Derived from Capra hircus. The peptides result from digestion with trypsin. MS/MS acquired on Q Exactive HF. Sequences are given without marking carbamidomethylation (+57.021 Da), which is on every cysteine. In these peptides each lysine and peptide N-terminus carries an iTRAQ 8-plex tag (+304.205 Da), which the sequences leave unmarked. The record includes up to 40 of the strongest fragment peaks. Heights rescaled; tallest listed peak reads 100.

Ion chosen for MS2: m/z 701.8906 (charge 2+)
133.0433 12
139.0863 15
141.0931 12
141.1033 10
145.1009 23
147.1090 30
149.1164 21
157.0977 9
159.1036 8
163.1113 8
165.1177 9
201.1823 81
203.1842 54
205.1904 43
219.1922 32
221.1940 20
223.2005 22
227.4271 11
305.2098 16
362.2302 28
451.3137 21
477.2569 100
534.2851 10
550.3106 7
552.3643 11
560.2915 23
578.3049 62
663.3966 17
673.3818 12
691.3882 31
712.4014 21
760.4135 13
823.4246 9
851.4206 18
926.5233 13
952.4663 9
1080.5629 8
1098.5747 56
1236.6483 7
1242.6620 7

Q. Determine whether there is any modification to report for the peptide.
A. Nope.

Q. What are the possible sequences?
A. GDTICTK
Assignment confidence: high

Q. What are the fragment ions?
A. 451.3137 is y1; 552.3643 is y2; 712.4014 is y3; 926.5233 is y5; 362.2302 is b1; 477.2569 is b2; 578.3049 is b3; 691.3882 is b4; 851.4206 is b5; 952.4663 is b6; 560.2915 is b3-H2O; 673.3818 is b4-H2O; 550.3106 is a3; 663.3966 is a4; 823.4246 is a5; 133.0433 is immonium C(cam); 305.2098 is tag ion

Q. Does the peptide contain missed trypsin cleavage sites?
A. Zero.

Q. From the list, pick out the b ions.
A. b1, b2, b3, b4, b5 and b6.

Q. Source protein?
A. Complement factor H (CFH, A0A452FF76), residues 247 to 253.

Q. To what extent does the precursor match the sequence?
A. theoretical_mz=701.8946; error=-5.8 ppm.